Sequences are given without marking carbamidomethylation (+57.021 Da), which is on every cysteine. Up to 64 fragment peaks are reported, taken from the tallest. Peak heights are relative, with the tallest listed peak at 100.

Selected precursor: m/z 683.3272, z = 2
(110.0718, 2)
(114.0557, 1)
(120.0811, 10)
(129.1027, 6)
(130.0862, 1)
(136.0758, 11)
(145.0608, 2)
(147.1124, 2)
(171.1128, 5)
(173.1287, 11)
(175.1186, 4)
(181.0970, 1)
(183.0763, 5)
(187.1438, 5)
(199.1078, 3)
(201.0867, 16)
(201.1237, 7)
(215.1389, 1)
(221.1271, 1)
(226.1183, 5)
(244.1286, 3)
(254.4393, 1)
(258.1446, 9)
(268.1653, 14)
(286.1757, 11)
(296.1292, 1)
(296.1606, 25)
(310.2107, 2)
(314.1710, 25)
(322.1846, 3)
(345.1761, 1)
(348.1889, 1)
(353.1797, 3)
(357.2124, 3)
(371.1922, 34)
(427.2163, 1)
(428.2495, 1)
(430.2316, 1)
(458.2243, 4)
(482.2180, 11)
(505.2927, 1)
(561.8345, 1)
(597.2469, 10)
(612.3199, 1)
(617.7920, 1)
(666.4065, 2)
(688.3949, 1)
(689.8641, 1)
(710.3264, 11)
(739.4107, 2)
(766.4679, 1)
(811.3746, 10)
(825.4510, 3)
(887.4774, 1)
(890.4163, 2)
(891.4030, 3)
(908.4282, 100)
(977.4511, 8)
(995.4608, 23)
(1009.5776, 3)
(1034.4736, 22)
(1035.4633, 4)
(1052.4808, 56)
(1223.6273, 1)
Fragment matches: y7 (908.4282), y9 (1052.4808), b4 (371.1922), b3-H2O (296.1606), b3 (314.1710), y8 (995.4608), y9-H2O (1034.4736), b2 (201.0867), y3 (482.2180), a3 (286.1757), y5 (710.3264), int SL-CO (173.1287), y6 (811.3746), immonium F (120.0811), y4 (597.2469), int SLG (258.1446), y8-H2O (977.4511), int SL (201.1237), int LG (171.1128), int TL-CO (187.1438), b2-H2O (183.0763), y9-NH3 (1035.4633), y1 (175.1186), b5 (458.2243), y2 (322.1846), y7-NH3 (891.4030), int PT (199.1078), b4-H2O (353.1797), int GS (145.0608), y7-H2O (890.4163), y11-H2O²⁺ (617.7920), int PT-H2O (181.0970), int SLGS (345.1761), int PTLD (427.2163), b1 (114.0557), int TL (215.1389), a5 (430.2316)
Best candidate: (ac)-ASLGSPTLDCFR (confidence 99%)
PTMs: acetylation on the N-terminus
Chemical formula: C58H92N16O20S
Monoisotopic mass: 1364.6395 Da
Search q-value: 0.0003
Source protein: Tudor domain-containing protein (NEMVEDRAFT_v1g248415, A7T0X8)
Position in protein: 2-13
Protein's organism: Nematostella vectensis
Stretches of unproven order: none

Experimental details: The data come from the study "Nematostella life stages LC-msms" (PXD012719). The sample comes from Nematostella vectensis. enzyme=trypsin. Instrument = Q Exactive. The software merged each recognised isotope cluster into one peak at charge 1.